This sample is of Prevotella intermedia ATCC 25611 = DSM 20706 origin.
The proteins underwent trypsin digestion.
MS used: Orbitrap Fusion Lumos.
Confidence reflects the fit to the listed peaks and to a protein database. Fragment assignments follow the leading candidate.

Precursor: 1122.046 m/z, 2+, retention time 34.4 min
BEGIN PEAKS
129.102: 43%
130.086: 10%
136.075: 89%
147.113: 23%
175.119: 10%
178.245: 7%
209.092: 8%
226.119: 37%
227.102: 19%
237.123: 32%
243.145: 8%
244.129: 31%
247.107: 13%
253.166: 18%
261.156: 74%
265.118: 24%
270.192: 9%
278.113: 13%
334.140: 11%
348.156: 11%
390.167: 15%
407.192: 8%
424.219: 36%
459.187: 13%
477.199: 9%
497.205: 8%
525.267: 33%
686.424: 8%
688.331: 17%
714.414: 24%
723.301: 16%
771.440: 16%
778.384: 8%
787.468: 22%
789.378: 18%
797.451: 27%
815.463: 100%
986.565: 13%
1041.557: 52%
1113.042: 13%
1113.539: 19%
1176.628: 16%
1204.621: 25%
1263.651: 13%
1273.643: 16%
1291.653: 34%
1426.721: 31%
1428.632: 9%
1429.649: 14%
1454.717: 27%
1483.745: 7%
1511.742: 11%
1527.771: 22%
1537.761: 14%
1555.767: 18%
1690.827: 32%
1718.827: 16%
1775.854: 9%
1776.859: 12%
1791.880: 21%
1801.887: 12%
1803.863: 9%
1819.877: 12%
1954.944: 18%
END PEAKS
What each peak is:
ion	m/z
y1	147.113
y2	261.156
y3	424.219
y4	525.267
y5	688.331
y6	789.378
y11	1428.632
b2	270.192
b6	714.414
b7	815.463
b9	1041.557
b10	1204.621
b11	1291.653
b12	1454.717
b13	1555.767
b13++	778.384
b14	1718.827
b15	1819.877
y1-H2O	129.102
y1-NH3	130.086
y2-H2O	243.145
y2-NH3	244.129
y3-NH3	407.192
b2-NH3	253.166
b7-H2O	797.451
b11-H2O	1273.643
b13-H2O	1537.761
a6	686.424
a7	787.468
a10	1176.628
a11	1263.651
a12	1426.721
a13	1527.771
a14	1690.827
a15	1791.880
precursor-H2O++	1113.042
precursor-NH3++	1113.539
PE-H2O internal	209.092
PE internal	227.102
YT-CO internal	237.123
YT-H2O internal	247.107
YT internal	265.118
YN internal	278.113
PEY internal	390.167
PEYS internal	477.199
Y immonium	136.075
Likeliest peptide: IRETTLTPEYSYTYTYNK, 99%
Chemical formula: C102H151N23O34 | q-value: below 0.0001 | Stretches of unproven order: I1-R2, E3-L6, P8-E9